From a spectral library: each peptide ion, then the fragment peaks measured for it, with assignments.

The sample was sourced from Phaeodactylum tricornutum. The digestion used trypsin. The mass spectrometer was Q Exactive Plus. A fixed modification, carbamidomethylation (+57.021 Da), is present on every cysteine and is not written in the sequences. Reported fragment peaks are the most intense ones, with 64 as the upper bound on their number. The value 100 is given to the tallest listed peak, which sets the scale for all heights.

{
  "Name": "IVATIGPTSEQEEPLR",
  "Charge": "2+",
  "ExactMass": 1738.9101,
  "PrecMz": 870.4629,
  "mz_array": [120.0803,127.0867,129.1020,136.0753,143.1179,147.1125,155.0811,171.1122,173.0914,175.1186,185.1643,186.1228,187.1435,197.1276,213.1591,215.1382,227.1744,228.1336,240.1691,254.1489,256.1279,268.1648,272.1591,284.1960,286.1747,296.1963,310.2127,339.2372,340.2212,341.2175,343.1974,357.2488,367.2328,381.2490,385.2496,409.2791,424.2545,442.2662,452.3217,480.3164,514.2971,537.3360,553.3668,589.2436,593.2880,617.3669,621.7999,643.3403,771.3975,837.9186,858.3489,900.4424,987.4697,1088.5225,1167.5698,1168.5497,1185.5731,1224.5879,1225.5743,1242.5933,1355.6766,1456.7228,1509.7416,1527.7603],
  "intensity_array": [3,3,8,3,4,3,3,3,7,8,27,3,7,2,35,4,3,2,2,11,4,10,6,14,3,2,2,3,4,3,4,5,39,3,28,2,5,2,3,5,9,2,3,3,9,6,7,4,9,2,3,6,11,5,3,2,50,5,5,100,20,9,2,14],
  "ion": ["","internal-GP-CO","","","internal-VA-CO","","internal-GP","internal-VA","internal-AT","y1","a2","","internal-TI-CO","internal-TI-H2O","b2","internal-TI","","","","internal-VAT-H2O","internal-GPT","internal-IGP","internal-VAT","b3","internal-ATI","","","","","","internal-ATIG","","b4-H2O","","","","","","","b5-H2O","y4","b6-H2O","","","y10++","","y11++","y5","y6","","","y7","y8","y9","y10-H2O","y10-NH3","y10","y11-H2O","y11-NH3","y11","b13","y13","y14-H2O","y14"]
}
Confidence: firm, 99%